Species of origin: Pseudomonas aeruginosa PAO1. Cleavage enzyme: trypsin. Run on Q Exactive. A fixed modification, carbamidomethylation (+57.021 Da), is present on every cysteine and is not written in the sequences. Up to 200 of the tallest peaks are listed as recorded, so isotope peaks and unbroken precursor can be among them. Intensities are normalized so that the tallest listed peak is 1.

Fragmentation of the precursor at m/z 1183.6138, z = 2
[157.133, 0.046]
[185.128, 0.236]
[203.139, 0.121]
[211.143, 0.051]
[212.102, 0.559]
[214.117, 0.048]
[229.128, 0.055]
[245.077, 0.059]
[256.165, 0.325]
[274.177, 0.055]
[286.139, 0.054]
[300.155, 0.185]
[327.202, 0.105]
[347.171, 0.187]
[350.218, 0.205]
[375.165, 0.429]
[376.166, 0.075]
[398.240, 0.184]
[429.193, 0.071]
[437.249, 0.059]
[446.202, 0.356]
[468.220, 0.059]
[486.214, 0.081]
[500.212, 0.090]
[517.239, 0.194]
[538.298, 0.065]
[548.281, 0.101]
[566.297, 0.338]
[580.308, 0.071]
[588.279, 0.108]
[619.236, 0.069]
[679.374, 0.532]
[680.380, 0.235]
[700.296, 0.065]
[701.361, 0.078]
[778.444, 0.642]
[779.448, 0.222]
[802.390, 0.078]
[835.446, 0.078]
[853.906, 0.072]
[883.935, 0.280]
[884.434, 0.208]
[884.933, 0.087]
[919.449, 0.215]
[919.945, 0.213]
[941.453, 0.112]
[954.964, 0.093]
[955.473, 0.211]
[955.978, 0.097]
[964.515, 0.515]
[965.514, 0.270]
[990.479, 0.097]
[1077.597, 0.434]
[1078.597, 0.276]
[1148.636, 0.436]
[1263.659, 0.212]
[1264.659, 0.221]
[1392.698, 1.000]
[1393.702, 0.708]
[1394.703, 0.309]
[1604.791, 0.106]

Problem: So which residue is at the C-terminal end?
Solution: The residue is leucine or isoleucine (L/I).

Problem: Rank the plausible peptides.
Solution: VLHSELVGEIADEPNYAAALAAL 99%

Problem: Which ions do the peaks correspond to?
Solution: 1392.698: b13, 1393.702: b13 13C, 778.444: b7, 212.102: internal PN, 679.374: b6, 964.515: b9, 1148.636: b11, 1077.597: b10, 375.165: internal PNY, 446.202: internal PNYA, 566.297: b5, 256.165: y3-H2O, 1394.703: b13 13C2, 883.935: b16^2, 1078.597: b10 13C, 965.514: b9 13C, 185.128: y2-H2O, 680.380: b6 13C, 779.448: b7 13C, 1264.659: b12 13C, 919.449: b17^2, 919.945: b17^2 13C, 1263.659: b12, 955.473: b18^2 13C, 884.434: b16^2 13C, 350.218: b3, 517.239: internal PNYAA, 300.155: internal GEI, 203.139: y2, 588.279: internal PNYAAA, 327.202: internal AAAL, 548.281: b5-H2O, 990.479: b19^2, 955.978: b18^2 13C2, 954.964: b18^2, 884.933: b16^2 13C2, 802.390: b15^2, 376.166: internal PNY 13C, 538.298: a5, 245.077: internal DE, 437.249: b4, 274.177: y3, 286.139: internal VGE, 214.117: internal AAA